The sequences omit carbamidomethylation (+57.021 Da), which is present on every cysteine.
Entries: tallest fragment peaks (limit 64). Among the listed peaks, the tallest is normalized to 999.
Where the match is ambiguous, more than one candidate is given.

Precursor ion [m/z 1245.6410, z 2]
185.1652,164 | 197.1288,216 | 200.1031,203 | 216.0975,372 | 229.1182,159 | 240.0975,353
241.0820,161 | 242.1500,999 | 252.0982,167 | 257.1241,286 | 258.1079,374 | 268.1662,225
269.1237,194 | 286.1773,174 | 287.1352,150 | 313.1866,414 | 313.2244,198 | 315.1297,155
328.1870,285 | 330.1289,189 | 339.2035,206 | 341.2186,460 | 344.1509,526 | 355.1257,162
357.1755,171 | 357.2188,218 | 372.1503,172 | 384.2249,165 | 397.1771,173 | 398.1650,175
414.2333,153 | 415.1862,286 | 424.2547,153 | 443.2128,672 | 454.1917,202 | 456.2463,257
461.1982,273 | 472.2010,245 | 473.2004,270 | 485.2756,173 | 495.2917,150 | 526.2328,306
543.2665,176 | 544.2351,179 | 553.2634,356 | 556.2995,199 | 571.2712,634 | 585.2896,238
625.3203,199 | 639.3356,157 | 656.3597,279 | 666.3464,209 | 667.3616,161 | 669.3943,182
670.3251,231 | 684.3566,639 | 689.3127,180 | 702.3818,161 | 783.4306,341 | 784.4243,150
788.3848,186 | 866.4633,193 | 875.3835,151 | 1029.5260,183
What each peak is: 461.1982 y4 | 875.3835 y8 | 242.1500 b3 +GAL | 341.2186 b4 +V | 456.2463 b5 +D | 571.2712 b6 +D | 684.3566 b7 +I | 783.4306 b8 +V | 315.1297 y3-18 | 553.2634 b6-18 | 666.3464 b7-18 | 1029.5260 b10-18 | 313.2244 a4 | 656.3597 a7 | 268.1662 ALT-18 internal | 269.1237 QAS-18 internal | 286.1773 ALT internal | 287.1352 QAS internal | 313.1866 AIQ internal | 328.1870 LVD internal | 330.1289 VDD internal | 372.1503 QEN internal | 384.2249 AIQA internal | 414.2333 TAIQ internal | 443.2128 LVDD internal | 473.2004 SQQE internal
Sequence: GALVDDIVYTVALTAIQASQQENA, 90%
Precursor error: +1.0 ppm; Organism: Proteus mirabilis; Measured neutral mass: 2489.267 Da; Order not fixed by the main ion series: G1-L3, Y9-I16, Q17-Q20, Q21-A24

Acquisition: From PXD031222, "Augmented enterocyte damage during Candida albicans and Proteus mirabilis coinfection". Species listed for the study: Candida albicans and Proteus mirabilis HI4320. Sample conditions: strain: HI4320; medium: KBM cell culture medium; treatment: none (unconditioned medium); time: 5 h. Digestion enzyme: trypsin. The measurements were made on Q Exactive HF.